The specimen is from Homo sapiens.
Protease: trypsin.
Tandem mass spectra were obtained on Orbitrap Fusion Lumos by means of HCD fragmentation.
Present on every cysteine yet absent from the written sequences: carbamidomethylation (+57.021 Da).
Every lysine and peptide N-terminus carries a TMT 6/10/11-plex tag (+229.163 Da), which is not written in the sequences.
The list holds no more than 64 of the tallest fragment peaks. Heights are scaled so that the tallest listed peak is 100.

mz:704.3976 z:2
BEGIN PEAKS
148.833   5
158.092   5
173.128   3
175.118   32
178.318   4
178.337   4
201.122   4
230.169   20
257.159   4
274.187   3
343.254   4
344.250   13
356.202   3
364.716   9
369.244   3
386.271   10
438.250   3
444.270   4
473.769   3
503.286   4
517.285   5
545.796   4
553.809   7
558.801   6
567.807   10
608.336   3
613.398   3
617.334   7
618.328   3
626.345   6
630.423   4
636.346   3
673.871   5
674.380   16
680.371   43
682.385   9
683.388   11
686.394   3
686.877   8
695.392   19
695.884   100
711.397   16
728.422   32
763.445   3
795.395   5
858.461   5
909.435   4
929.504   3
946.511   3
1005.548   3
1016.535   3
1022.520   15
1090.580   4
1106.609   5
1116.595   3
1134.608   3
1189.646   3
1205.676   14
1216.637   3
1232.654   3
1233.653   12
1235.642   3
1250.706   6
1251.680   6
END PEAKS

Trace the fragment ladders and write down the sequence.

Taking the precursor at m/z 704.3976 with its charge of 2+, we get a neutral mass of 1406.781 Da.

For the y series, read from the C-terminus and start from water plus a proton (19.018):
y1 175.118: +156.100 = R
y2 274.187: +99.069 = V
y(n) 680.371: +406.184 = a gap (residues unknown)
y(n) 795.395: +115.024 = D
y(n) 909.435: +114.040 = N
y(n) 1022.520: +113.085 = L/I
Intact peptide (MH+) less the final y ion: 385.27 = R with the terminal +229.16

Here is the b series, read from the N-terminus and starting from a proton (1.007):
b1 386.271: +385.264 = R with the terminal +229.16
b3 613.398: +227.127 = a mass that would fit A + R, or L/I + N, or Q + V
b4 728.422: +115.024 = D
b(n) 1134.608: +406.186 = a gap (residues unknown)
Subtracting water and the last b ion from MH+: 255.17 = a mass that would fit R + V

Sequence with mass gaps: RLND[406.186 Da]VR. Read L as L or I.

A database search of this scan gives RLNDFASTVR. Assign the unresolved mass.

FAST accounts for the 406.186 gap (calc. 406.185).
Peptide mass: 1406.783 Da (calculated).

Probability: 99%
Assignments: y1+ at 175.118; y2+ at 274.187; y6+ at 680.371; y7+ at 795.395; y8+ at 909.435; y9+ at 1022.520; b1+ at 386.271; b3+ at 613.398; b4+ at 728.422; b5++ at 438.250; b6++ at 473.769; b7++ at 517.285; b8+ at 1134.608; b8++ at 567.807; b9++ at 617.334; y1-NH3+ at 158.092; y2-NH3+ at 257.159; b4-NH3+ at 711.397; b5-NH3+ at 858.461; b6-NH3+ at 929.504; b7-NH3+ at 1016.535; b8-H2O+ at 1116.595; b8-H2O++ at 558.801; b9-NH3+ at 1216.637; b9-H2O++ at 608.336; a8+ at 1106.609; precursor-H2O++ at 695.392; precursor-NH3++ at 695.884; int(TV-CO) at 173.128; int(TV) at 201.122; cleaved tag at 230.169